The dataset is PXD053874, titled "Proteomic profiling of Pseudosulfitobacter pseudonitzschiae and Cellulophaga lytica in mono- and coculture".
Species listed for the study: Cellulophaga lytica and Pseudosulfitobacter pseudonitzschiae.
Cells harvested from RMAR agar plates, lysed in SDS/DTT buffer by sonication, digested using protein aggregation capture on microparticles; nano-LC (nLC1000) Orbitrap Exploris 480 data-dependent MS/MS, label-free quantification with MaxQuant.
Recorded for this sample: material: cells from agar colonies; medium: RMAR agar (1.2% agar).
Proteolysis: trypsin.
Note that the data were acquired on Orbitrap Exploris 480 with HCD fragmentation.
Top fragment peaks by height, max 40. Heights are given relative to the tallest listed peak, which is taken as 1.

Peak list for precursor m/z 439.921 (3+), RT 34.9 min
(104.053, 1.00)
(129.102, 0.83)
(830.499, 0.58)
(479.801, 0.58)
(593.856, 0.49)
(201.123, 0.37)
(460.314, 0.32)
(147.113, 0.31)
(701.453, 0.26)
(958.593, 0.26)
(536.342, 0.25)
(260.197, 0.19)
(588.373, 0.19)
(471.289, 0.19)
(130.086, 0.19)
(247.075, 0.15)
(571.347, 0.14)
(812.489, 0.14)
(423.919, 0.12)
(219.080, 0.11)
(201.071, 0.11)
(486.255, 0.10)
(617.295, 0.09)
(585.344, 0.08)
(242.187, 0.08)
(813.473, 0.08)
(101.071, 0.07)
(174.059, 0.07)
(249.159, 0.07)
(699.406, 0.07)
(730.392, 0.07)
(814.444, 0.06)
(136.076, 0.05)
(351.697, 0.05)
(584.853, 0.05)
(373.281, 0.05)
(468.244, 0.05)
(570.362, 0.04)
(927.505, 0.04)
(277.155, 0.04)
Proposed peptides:
  MDIKEIQSLIK (0.99)
Chemical formula: C58H104N14O18S
Backbone bonds with an ion: 10 of 10
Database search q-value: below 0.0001
Source protein: Biotin carboxyl carrier protein of acetyl-CoA carboxylase (Celly_1267, F0RGR6)
Protein positions: 1-11
Organism: Cellulophaga lytica
Order not shown by the fragments: none
Assignments: 104.05 (M immonium) | 129.10 (y1-H2O) | 830.50 (y7) | 479.80 (y8++) | 593.86 (y10++) | 201.12 (internal SL) | 460.31 (y4) | 147.11 (y1) | 701.45 (y6) | 958.59 (y8) | 536.34 (y9++) | 260.20 (y2) | 588.37 (y5) | 471.29 (y8-NH3++) | 130.09 (y1-NH3) | 247.08 (b2) | 571.35 (y5-NH3) | 812.49 (y7-H2O) | 219.08 (a2) | 486.26 (internal DIKE) | 617.30 (b5) | 585.34 (y10-NH3++) | 242.19 (y2-H2O) | 813.47 (y7-NH3) | 101.07 (Q immonium) | 584.85 (y10-H2O++) | 373.28 (y3) | 570.36 (y5-H2O)